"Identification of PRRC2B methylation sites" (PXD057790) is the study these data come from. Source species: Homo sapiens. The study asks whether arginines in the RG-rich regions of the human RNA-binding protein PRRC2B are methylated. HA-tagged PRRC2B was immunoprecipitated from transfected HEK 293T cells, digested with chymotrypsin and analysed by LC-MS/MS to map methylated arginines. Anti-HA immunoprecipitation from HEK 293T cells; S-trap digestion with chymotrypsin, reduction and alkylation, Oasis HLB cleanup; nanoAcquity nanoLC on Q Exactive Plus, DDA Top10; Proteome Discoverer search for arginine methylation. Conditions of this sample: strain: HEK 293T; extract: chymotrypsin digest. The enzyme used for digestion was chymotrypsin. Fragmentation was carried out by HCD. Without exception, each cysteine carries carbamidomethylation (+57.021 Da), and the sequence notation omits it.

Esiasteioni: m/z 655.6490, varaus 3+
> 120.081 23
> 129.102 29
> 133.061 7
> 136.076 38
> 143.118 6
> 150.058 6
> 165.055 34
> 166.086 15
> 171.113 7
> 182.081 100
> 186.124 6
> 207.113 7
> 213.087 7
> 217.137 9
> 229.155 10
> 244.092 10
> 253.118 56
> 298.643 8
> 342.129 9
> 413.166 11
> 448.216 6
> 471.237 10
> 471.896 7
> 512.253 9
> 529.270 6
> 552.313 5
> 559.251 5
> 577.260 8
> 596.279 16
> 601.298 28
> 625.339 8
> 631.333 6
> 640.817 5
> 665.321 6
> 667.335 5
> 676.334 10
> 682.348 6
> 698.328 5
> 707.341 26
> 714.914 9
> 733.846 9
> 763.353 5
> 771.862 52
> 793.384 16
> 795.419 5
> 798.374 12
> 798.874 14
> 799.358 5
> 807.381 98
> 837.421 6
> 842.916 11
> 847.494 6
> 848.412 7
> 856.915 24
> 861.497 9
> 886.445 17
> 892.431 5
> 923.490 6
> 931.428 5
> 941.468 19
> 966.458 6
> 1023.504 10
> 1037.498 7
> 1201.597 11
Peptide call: FN[+0.9840]GKEPSRGINPDEAVAY (strong, 90%)
Modified residues: deamidation on N2; Mass error: -1.2 ppm; Share of listed intensity explained: 61%; Bond coverage: 8 of 17; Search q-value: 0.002; Organism: Homo sapiens; Observed mass: 1963.925 Da; Stretches of unproven order: F1-K4, P6-N11, P12-D13
Marked peaks:
120.081 → immonium F
136.076 → immonium Y
143.118 → int GI-CO
171.113 → int GI
182.081 → y(1)
186.124 → int GK
213.087 → int PD
253.118 → y(2)
342.129 → int PDE
413.166 → int PDEA
448.216 → b(4)
559.251 → b(5)-H2O
577.260 → b(5)
601.298 → b(11) 2+
625.339 → int PSRGIN
640.817 → b(12)-H2O 2+
707.341 → b(13) 2+
763.353 → b(14)-NH3 2+
771.862 → b(14) 2+
798.374 → b(15)-H2O 2+
798.874 → b(15)-NH3 2+
807.381 → b(15) 2+
842.916 → y(16)-H2O 2+
856.915 → b(16) 2+
892.431 → b(17) 2+
1201.597 → b(11)